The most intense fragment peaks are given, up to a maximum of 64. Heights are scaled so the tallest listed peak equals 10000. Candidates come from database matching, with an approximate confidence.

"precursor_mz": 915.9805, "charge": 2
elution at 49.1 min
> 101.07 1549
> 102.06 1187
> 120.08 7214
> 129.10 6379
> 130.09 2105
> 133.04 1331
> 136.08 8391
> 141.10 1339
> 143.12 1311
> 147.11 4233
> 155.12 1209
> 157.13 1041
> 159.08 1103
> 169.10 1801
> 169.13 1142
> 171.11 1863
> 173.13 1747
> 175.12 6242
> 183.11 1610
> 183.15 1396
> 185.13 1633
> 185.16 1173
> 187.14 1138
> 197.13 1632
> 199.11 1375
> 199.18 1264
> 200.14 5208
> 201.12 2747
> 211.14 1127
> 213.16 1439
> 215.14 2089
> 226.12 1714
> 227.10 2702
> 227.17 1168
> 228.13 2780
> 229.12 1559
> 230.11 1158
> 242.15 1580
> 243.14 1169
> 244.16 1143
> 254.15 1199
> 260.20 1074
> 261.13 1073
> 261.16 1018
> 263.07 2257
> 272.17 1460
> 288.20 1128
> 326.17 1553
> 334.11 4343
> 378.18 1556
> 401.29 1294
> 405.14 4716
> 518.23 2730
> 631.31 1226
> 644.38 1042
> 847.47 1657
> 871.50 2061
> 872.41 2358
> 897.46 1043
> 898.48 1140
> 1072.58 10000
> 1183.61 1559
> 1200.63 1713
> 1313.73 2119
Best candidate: DM(+15.99)AALLQPQPAYDIIR (confident)
Modified residues: oxidation on M2
Formula: C81H131N21O25S
Explained intensity: 36%
Cleavages seen: 10 of 15
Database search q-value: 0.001
Measured neutral mass: 1829.946 Da
Labelled peaks: 101.07 imm(Q), 136.08 imm(Y), 175.12 y1, 263.07 b2, 288.20 y2, 334.11 b3, 401.29 y3, 405.14 b4, 518.23 b5, 631.31 b6, 847.47 y7, 1072.58 y9, 1183.61 y10-17, 1200.63 y10, 1313.73 y11

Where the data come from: Conditions of this sample: organism: Homo sapiens; material: dental calculus; extract: EDTA demineralization, FASP tryptic digest. Proteolysis was carried out with trypsin. What were the spectra measured on? Q Exactive HF.